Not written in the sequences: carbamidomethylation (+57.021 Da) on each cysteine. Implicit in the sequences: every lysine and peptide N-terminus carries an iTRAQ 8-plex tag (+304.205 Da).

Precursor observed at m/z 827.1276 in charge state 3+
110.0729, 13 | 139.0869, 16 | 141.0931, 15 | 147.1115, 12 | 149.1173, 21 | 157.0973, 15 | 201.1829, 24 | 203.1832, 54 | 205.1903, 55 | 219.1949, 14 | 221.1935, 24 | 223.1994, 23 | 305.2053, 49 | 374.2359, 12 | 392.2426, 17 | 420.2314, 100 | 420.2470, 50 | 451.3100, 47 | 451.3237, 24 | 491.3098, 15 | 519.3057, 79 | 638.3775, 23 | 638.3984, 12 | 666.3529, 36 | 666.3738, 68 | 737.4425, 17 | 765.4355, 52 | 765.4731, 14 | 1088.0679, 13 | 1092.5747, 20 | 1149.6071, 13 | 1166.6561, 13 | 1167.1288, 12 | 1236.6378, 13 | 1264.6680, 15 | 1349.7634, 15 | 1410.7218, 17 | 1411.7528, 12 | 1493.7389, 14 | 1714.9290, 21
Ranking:
#1 DVFVPDDKEEFVK, probability 0.90
Calculated monoisotopic mass: 2478.3774 Da
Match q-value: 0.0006
Organism: Felis catus
Precursor neutral mass: 2478.361 Da
Stretches of unproven order: P5-V12
Peak identities: 392.2426 = a1; 420.2470 = b1; 451.3237 = y1; 491.3098 = a2; 519.3057 = b2; 638.3775 = a3; 666.3738 = b3; 737.4425 = a4; 765.4355 = b4; 1714.9290 = y9

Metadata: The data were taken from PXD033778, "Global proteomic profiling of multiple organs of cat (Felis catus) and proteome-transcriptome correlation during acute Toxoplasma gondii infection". Sample organism: Felis catus. Conditions of this sample: time: 7 days post-infection. Proteolysis was carried out with trypsin. Measured on TripleTOF 5600.